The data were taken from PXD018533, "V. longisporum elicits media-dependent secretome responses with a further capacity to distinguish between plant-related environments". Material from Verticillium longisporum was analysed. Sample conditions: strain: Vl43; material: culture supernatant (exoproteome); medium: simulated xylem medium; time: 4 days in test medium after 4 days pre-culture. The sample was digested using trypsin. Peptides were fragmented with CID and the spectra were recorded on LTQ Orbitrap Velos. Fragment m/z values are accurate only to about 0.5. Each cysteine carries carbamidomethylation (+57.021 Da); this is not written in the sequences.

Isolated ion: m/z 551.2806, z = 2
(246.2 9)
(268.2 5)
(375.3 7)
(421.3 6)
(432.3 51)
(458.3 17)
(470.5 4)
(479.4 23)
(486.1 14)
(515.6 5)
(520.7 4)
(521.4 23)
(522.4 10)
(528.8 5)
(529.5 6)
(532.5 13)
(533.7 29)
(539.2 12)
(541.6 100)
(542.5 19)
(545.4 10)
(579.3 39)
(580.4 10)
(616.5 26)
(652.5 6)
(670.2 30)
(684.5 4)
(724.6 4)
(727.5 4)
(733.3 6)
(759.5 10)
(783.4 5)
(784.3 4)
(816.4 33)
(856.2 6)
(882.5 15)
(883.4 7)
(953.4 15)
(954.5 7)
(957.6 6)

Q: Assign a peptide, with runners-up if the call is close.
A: {"ADVGE[+14.0157]ALGEAR": "90%"}

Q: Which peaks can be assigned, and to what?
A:
y2+: 246.2
b3-H2O+: 268.2
y3+: 375.3
y4+: 432.3
y9++ or a5+: 458.3
b5+: 486.1
y5+: 545.4
y6+: 616.5
b7-H2O+: 652.5
b7+: 670.2
b8+: 727.5
y7+: 759.5
y8+: 816.4